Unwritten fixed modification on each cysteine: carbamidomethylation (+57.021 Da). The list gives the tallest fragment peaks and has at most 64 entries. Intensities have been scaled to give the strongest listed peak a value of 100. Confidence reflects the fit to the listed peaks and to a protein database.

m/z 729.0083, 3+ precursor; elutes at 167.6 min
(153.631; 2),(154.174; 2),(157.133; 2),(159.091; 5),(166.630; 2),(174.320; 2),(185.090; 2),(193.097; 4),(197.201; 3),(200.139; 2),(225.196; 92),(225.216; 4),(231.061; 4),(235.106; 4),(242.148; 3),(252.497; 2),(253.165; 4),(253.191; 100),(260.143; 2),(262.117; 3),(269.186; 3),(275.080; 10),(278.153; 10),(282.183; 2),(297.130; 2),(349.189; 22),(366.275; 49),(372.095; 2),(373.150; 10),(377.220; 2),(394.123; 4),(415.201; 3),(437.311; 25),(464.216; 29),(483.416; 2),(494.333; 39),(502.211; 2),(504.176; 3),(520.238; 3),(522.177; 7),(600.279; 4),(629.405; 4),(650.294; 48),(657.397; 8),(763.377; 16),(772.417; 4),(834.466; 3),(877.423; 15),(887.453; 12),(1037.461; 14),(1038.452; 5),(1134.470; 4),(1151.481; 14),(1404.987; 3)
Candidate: (+26.02)-LLLAGYDDFNCNIWDAMK, 0.90
Error: +0.5 ppm | Matched intensity: 85% | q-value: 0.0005 | Organism: Mus musculus | Precursor neutral mass: 2184.003 Da | Order taken from the database: L1-L2, F9-N10, M17-K18
Ions assigned:
ion	m/z
imm(W)	159.091
a2	225.196
internal-DD	231.061
internal-LAG	242.148
b2	253.191
y2-H2O	260.143
internal-FN	262.117
internal-NC	275.080
y2	278.153
y3	349.189
b3	366.275
internal-WDA	373.150
internal-YDD	394.123
b4	437.311
y4	464.216
b5	494.333
a6	629.405
y5	650.294
b6	657.397
y6	763.377
b7	772.417
y7	877.423
b8	887.453
y8	1037.461
y9-NH3	1134.470

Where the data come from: The sample under study is from Mus musculus. Sample conditions: material: whole brain lysate immunoprecipitate; treatment: anti-Gαo IP, GDP; dose: 100 µM nucleotide; extract: gel plug in-gel tryptic digest. Protein cleavage by trypsin. Instrument and fragmentation method: Q Exactive Plus, HCD.